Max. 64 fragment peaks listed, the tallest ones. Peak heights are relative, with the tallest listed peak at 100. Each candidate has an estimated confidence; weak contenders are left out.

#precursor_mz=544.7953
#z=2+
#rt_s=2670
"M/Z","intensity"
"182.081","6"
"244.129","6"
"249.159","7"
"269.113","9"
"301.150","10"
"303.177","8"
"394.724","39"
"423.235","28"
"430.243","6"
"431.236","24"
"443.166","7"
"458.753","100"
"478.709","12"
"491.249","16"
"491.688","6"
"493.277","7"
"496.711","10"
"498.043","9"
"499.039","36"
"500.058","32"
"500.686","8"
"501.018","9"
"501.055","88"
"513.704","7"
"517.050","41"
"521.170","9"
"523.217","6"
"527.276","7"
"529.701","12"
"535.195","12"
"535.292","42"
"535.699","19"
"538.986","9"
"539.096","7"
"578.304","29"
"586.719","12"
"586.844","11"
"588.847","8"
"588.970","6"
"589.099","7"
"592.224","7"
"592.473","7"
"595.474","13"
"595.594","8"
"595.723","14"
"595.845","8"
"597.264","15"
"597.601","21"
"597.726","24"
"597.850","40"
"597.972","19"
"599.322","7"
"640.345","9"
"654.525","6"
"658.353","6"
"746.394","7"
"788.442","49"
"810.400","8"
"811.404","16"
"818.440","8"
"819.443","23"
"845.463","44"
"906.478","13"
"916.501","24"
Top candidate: TAAGPLFQQR
Estimated probability: 99%
Other contenders: none found
Modifications: none | Molecular formula: C48H77N15O14 | Error: -1.3 ppm | Share of listed intensity explained: 34% | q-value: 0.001 | Protein's organism: Homo sapiens | Residues the ladder does not order: T1-A2, P5-L6, Q9-R10
Assigned peaks: 244.13: b3, 301.15: b4, 303.18: y2, 394.72: y6 2+, 423.24: y7 2+, 431.24: y3, 458.75: y8 2+, 493.28: b6-H2O, 578.30: y4, 640.35: b7-H2O, 658.35: b7, 788.44: y6, 845.46: y7, 916.50: y8

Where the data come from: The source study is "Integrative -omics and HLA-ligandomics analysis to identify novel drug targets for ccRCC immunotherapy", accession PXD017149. In terms of species, the sample is from Homo sapiens. Recorded for this sample: material: kidney tumor tissue; clinical group: clear cell renal cell carcinoma. Was there a digestion step? No, the peptides were measured without protease treatment. The mass spectrometer used was LTQ Orbitrap, with CID as the fragmentation method.